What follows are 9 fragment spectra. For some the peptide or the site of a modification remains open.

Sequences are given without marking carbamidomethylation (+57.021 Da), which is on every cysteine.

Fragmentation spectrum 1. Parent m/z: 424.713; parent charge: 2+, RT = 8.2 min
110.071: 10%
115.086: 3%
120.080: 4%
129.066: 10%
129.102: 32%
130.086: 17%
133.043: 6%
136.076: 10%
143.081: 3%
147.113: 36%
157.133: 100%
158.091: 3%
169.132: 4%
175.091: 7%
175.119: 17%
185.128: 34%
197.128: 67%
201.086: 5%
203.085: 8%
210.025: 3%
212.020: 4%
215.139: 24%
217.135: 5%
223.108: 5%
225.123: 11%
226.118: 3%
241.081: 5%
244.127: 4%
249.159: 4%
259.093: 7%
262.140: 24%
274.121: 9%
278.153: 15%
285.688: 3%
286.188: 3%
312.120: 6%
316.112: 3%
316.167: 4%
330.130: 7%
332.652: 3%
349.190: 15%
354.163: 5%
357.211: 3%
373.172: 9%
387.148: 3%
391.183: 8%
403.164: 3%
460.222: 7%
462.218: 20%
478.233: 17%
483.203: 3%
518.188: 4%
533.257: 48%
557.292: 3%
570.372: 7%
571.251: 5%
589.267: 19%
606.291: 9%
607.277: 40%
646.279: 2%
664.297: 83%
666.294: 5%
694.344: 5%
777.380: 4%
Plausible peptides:
1. ALMAAEDK	99%
Share of listed intensity explained: 55%
Peak labels: internal-AA-CO (115.086), y(1)-H2O (129.102), y(1)-NH3 (130.086), internal-AA (143.081), y(1) (147.113), a(2) (157.133), internal-MA-CO (175.091), b(2) (185.128), internal-AE (201.086), internal-MA (203.085), y(2)-H2O (244.127), y(2) (262.140), internal-MAA (274.121), internal-AED (316.112), b(3) (316.167), y(6)^2 (332.652), y(3)-H2O (373.172), internal-AAED (387.148), y(3) (391.183), internal-MAAE (403.164), y(4) (462.218), y(5) (533.257), y(6) (664.297), y(7) (777.380)

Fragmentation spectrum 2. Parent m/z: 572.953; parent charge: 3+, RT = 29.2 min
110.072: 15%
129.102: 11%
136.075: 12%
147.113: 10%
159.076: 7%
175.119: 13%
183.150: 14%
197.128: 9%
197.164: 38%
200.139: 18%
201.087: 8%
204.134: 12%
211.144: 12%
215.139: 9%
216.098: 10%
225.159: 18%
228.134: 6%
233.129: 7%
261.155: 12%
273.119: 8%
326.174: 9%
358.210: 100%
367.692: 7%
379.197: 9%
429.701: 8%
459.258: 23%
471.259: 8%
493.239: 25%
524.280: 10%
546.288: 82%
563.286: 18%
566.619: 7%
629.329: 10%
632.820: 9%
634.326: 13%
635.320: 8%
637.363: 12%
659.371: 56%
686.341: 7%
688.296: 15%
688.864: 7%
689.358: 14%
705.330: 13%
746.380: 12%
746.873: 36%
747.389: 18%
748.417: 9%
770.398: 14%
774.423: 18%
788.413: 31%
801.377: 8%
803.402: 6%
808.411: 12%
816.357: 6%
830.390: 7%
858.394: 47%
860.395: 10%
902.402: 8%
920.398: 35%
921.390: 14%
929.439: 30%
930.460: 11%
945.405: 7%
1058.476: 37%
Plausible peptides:
1. LPPYSAGDGAELSTPGGK	99%
Share of listed intensity explained: 52%
Protein match: Ribosomal oxygenase 2 (RIOX2, Q8IUF8)
Peak labels: y(1)-H2O (129.102), imm Y (136.075), y(1) (147.113), internal-SA (159.076), a(2) (183.150), internal-AE (201.087), y(2) (204.134), b(2) (211.144), internal-SAG (216.098), y(3) (261.155), y(4) (358.210), y(5) (459.258), b(4) (471.259), y(6) (546.288), b(6) (629.329), y(7) (659.371), y(15)^2 (705.330), y(8)-H2O (770.398), y(8) (788.413), b(8) (801.377), b(9) (858.394), b(10) (929.439), b(11) (1058.476)

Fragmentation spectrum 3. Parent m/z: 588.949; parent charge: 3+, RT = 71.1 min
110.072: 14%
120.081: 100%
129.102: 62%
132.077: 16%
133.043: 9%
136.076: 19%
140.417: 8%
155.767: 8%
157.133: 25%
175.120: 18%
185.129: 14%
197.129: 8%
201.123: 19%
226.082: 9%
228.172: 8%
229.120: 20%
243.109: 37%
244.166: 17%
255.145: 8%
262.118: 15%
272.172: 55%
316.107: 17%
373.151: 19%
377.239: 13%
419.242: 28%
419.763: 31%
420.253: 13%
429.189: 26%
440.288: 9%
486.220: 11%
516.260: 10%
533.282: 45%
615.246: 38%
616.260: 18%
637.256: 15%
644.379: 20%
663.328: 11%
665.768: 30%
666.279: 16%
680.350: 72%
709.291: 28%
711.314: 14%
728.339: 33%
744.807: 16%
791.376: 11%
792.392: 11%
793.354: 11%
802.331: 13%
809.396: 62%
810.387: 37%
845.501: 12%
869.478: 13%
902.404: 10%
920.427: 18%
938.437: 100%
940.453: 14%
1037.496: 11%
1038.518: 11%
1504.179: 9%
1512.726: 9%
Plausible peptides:
1. NQWGEIVEEFNFPR	99%
Share of listed intensity explained: 59%
Protein match: AT-rich interactive domain-containing protein 2 (ARID2, Q68CP9)
Peak labels: imm F (120.081), y(1) (175.120), internal-VE-CO (201.123), b(2)-NH3 (226.082), internal-VE (229.120), b(2) (243.109), y(2)-NH3 (255.145), internal-FN (262.118), y(2) (272.172), internal-WGE (373.151), y(3) (419.242), b(3) (429.189), y(4)-NH3 (516.260), y(4) (533.282), b(5) (615.246), y(5)-NH3 (663.328), y(5) (680.350), b(6)-NH3 (711.314), b(6) (728.339), y(6)-H2O (791.376), y(6) (809.396), b(7)-NH3 (810.387), y(7)-H2O (920.427), y(7) (938.437), y(8) (1037.496)

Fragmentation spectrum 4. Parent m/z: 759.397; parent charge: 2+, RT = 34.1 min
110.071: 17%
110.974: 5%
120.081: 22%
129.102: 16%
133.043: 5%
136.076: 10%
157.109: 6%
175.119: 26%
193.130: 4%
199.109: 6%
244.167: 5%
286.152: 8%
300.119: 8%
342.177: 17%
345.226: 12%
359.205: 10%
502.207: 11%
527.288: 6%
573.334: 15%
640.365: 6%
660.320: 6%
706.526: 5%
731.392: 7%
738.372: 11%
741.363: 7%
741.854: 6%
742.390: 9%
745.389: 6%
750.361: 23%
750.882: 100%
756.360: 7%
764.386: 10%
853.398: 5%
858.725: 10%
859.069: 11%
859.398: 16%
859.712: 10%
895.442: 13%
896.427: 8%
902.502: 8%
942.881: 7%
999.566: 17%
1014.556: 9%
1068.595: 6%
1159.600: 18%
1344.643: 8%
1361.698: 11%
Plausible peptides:
1. REGPYGLIICPSR	99%
Share of listed intensity explained: 44%
Protein match: Probable ATP-dependent RNA helicase DDX41 (DDX41, Q9UJV9)
Peak labels: imm C(cam) (133.043), imm Y (136.076), y(1)-H2O (157.109), y(1) (175.119), b(2) (286.152), y(3)-NH3 (342.177), y(3) (359.205), y(4)-NH3 (502.207), b(6) (660.320), parent-NH3^2 (750.882), b(7)-NH3 (756.360), b(9) (999.566), b(10) (1159.600), y(12) (1361.698)

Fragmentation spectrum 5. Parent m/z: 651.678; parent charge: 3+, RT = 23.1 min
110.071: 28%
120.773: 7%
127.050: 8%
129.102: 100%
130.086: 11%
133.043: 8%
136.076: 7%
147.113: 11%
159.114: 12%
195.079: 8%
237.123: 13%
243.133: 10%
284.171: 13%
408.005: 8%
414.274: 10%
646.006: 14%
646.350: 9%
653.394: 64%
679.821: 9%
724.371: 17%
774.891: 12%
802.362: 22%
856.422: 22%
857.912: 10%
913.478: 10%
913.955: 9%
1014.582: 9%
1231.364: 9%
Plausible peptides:
1. KLYTGPGLAIHCMQVHK	90%
Share of listed intensity explained: 56%
Protein match: BUB3-interacting and GLEBS motif-containing protein ZNF207 (ZNF207, O43670)
Peak labels: imm H (110.071), y(1)-H2O (129.102), y(1)-NH3 (130.086), imm C(cam) (133.043), imm Y (136.076), y(1) (147.113), y(2) (284.171), parent-NH3^3 (646.006), y(13)^2 (724.371), y(14)^2 (774.891), y(6) (802.362), y(15)^2 (856.422)

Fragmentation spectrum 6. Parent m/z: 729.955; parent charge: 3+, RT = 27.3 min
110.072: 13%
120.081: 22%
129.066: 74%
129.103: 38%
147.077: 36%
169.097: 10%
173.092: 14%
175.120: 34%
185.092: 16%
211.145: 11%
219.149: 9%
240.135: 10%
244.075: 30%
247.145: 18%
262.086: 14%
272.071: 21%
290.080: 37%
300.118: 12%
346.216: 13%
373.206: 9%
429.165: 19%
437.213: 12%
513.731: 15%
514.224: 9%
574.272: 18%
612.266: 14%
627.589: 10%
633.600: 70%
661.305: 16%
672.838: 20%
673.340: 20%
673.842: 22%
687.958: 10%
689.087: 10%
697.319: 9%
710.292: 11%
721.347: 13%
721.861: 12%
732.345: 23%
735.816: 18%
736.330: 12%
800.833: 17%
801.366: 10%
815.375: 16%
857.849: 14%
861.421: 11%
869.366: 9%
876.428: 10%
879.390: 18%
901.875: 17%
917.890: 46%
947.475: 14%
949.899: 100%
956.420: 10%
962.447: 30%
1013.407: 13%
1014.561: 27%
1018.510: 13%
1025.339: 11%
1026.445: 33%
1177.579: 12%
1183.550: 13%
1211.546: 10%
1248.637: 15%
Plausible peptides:
1. ECPSDECGAGVFM[+15.9949]ASHFDR	99%
Share of listed intensity explained: 47%
Protein match: Ubiquitin-ribosomal protein eS31 fusion protein (RPS27A, P62979)
Peak labels: imm H (110.072), imm F (120.081), y(1) (175.120), a(2) (262.086), b(2)-H2O (272.071), b(2) (290.080), internal-PSD (300.118), internal-PSDE (429.165), y(3) (437.213), y(8)^2 (513.731), y(4) (574.272), y(17)^3 (633.600), y(5) (661.305), y(6) (732.345), y(13)^2 (735.816), y(7)-CH4SO (815.375), y(15)^2 (857.849), y(7) (879.390), y(17)-CH4SO^2 (917.890), y(17)^2 (949.899), y(8)-CH4SO (962.447), y(8) (1026.445)

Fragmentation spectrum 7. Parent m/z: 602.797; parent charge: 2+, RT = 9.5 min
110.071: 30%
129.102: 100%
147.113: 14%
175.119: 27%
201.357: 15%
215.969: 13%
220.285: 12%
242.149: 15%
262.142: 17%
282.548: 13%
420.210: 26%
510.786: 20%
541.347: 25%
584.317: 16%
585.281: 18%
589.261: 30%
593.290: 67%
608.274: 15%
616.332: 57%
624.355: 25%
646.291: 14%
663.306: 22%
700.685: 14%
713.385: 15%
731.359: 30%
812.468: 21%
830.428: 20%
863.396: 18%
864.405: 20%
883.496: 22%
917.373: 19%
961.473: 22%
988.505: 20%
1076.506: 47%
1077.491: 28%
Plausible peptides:
1. KDMVDPVTGDK	99%
Share of listed intensity explained: 36%
Protein match: Nitric oxide synthase-interacting protein (NOSIP, Q9Y314)
Peak labels: y(1)-H2O (129.102), y(1) (147.113), y(2) (262.142), y(4) (420.210), b(5) (589.261), y(6) (616.332), y(7) (731.359), y(8) (830.428), y(9) (961.473)

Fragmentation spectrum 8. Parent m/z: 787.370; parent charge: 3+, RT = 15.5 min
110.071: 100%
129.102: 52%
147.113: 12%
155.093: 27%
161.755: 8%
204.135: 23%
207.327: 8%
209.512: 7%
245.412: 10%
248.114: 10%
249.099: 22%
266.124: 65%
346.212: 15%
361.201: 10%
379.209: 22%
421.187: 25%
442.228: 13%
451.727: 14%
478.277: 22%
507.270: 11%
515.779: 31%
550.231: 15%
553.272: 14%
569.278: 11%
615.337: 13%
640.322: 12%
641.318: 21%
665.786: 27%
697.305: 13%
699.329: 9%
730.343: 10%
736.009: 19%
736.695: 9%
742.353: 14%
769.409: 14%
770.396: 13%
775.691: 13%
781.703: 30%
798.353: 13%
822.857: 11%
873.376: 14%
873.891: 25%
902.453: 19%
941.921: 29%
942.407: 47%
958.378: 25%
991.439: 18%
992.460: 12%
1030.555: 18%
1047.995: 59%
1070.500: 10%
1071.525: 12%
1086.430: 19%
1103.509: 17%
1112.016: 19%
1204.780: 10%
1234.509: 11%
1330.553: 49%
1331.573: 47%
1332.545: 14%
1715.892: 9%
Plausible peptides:
1. HQLVHTGEKPFQCTFEGCGK	99%
Share of listed intensity explained: 65%
Peak labels: imm H (110.071), y(1)-H2O (129.102), y(1) (147.113), y(2) (204.135), b(2)-H2O (248.114), b(2)-NH3 (249.099), b(2) (266.124), b(3)-H2O (361.201), b(3) (379.209), y(4) (421.187), b(8)^2 (451.727), b(4) (478.277), b(9)-NH3^2 (507.270), b(9)^2 (515.779), y(5) (550.231), b(5) (615.337), y(11)^2 (665.786), y(6) (697.305), parent-NH3^3 (781.703), y(7) (798.353), y(14)^2 (822.857), y(15)^2 (873.376), b(8) (902.453), y(16)^2 (941.921), y(8) (958.378), y(17)^2 (991.439), b(9) (1030.555), y(18)^2 (1047.995), y(9) (1086.430), y(19)-NH3^2 (1103.509), y(19)^2 (1112.016), y(11) (1330.553)

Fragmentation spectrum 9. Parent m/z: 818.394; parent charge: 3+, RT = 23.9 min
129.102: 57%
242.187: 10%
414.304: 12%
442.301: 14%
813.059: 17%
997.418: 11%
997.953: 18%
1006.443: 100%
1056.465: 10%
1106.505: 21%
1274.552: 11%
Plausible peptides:
1. KITVPGNFQGHSGAQCITCSYK	60%
2. other	40%
Peak labels: y(1)-H2O (129.102), b(2) (242.187), b(4) (442.301), y(18)^2 (1006.443), y(20)^2 (1106.505), y(11) (1274.552)

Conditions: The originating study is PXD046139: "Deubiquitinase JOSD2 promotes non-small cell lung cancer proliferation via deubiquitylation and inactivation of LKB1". This one is from Homo sapiens. 293FT/293T cells expressing JOSD2-HA or JOSD2-SBP (or vector); NP40/RIPA lysis; HA-bead or streptavidin pull-down; on-bead trypsin digestion; LC-MS/MS on a Q Exactive Plus. The sample: material: cell lysate affinity pull-down. The peptides result from digestion with trypsin. Data were collected with HCD fragmentation on Q Exactive Plus.